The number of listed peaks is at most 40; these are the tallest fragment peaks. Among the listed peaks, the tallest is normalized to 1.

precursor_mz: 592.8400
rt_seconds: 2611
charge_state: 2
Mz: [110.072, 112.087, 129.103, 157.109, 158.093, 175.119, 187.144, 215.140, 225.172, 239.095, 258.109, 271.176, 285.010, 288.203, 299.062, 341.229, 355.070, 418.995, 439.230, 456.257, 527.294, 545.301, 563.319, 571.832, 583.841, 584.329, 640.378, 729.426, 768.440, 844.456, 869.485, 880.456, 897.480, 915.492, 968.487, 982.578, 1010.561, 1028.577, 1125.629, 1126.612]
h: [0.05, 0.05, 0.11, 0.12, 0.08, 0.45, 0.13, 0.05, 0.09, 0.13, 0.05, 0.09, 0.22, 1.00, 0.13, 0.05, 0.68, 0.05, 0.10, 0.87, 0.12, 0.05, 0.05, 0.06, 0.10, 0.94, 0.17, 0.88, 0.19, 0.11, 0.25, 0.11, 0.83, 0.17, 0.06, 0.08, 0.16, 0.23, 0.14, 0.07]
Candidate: RLADALQELR
ID confidence: high, 99%
Mods: none
Calculated monoisotopic mass: 1183.6673 Da
Share of listed intensity explained: 77%
Bond coverage: 9 of 9
From protein: Prelamin-A/C (LMNA, P02545)
Residues: 240-249
Taxon: Homo sapiens
Measured neutral mass: 1183.665 Da
Fragment assignments: 112.087 = Imm-R-NH3 | 157.109 = y1-H2O+ | 158.093 = y1-NH3+ | 175.119 = y1+ | 258.109 = internal QE | 271.176 = y2-NH3+ | 288.203 = y2+ | 341.229 = b3+ | 439.230 = b4-NH3+ | 456.257 = b4+ | 527.294 = b5+ | 545.301 = y4+ | 583.841 = precursor-H2O++ | 584.329 = precursor-NH3++ | 640.378 = b6+ | 729.426 = y6+ | 768.440 = b7+ | 844.456 = y7+ | 869.485 = a8+ | 880.456 = b8-NH3+ | 897.480 = b8+ | 915.492 = y8+ | 1010.561 = b9+ | 1028.577 = y9+

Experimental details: Sample species: Homo sapiens. Fragmented using HCD.